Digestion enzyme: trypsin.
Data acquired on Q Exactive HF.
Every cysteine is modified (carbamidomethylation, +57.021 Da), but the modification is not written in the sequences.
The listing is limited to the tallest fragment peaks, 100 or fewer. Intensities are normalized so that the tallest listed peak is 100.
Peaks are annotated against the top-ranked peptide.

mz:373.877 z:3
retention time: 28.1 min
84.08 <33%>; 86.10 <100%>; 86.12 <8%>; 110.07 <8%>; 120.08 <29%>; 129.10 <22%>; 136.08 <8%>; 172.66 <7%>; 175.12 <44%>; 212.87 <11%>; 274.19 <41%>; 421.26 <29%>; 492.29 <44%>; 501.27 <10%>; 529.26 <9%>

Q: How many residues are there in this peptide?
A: Its length is 10 residues.

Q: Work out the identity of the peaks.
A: 175.12 -> y1 +R; 274.19 -> y2 +V; 421.26 -> y3 +F; 492.29 -> y4 +A; 529.26 -> b5; 501.27 -> a5; 84.08 -> immonium K-NH3; 120.08 -> immonium F

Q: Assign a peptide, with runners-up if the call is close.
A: VDKDAVAFVR
Certainty: confident, 99%

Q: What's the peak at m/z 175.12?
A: Peak m/z 175.12 -> y1: the last residue (R), charge 1+.

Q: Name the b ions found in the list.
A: b5.

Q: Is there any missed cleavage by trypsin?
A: 1, located after K3.